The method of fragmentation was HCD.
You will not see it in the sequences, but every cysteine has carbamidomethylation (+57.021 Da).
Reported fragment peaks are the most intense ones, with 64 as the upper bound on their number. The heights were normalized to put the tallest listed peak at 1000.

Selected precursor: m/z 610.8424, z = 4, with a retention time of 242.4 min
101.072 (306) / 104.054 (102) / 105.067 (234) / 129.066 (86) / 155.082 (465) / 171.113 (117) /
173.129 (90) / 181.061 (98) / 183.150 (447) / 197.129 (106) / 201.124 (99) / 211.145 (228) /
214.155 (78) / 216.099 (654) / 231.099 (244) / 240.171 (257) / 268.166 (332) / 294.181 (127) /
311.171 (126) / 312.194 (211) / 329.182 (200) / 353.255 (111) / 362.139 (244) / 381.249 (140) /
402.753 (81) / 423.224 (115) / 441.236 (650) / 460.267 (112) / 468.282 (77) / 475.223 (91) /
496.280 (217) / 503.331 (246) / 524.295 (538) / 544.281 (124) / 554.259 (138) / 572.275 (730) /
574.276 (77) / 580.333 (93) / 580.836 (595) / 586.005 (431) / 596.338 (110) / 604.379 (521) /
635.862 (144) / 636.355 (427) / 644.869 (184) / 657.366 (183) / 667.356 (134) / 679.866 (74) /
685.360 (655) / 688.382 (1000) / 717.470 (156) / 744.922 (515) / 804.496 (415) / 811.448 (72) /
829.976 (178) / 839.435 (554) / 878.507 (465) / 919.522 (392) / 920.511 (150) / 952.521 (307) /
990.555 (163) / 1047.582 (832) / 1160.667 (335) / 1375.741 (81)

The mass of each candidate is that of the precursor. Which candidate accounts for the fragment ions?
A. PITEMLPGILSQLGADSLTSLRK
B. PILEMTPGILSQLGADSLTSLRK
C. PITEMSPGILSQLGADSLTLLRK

Choice A, PITEMLPGILSQLGADSLTSLRK.

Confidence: 0.99
Labelled peaks: 503.331 -> y4; 604.379 -> y5; 717.470 -> y6; 804.496 -> y7; 402.753 -> y7++; 919.522 -> y8; 460.267 -> y8++; 990.555 -> y9; 1047.582 -> y10; 524.295 -> y10++; 1160.667 -> y11; 580.836 -> y11++; 644.869 -> y12++; 688.382 -> y13++; 744.922 -> y14++; 829.976 -> y16++; 878.507 -> y17++; 586.005 -> y17+++; 211.145 -> b2; 312.194 -> b3; 441.236 -> b4; 572.275 -> b5; 685.360 -> b6; 839.435 -> b8; 952.521 -> b9; 635.862 -> y12-H2O++; 636.355 -> y12-NH3++; 679.866 -> y13-NH3++; 294.181 -> b3-H2O; 423.224 -> b4-H2O; 667.356 -> b6-H2O; 183.150 -> a2; 544.281 -> a5; 657.366 -> a6; 129.066 -> int. GA; 155.082 -> int. PG; 171.113 -> int. GI; 173.129 -> int. LS-CO; 201.124 -> int. LS; 216.099 -> int. SQ; 231.099 -> int. TE; 268.166 -> int. LPG; 311.171 -> int. LSQ-H2O; 329.182 -> int. LSQ; 362.139 -> int. TEM; 381.249 -> int. LPGI; 468.282 -> int. PGILS; 475.223 -> int. ITEM; 596.338 -> int. PGILSQ; 101.072 -> imm. Q; 104.054 -> imm. M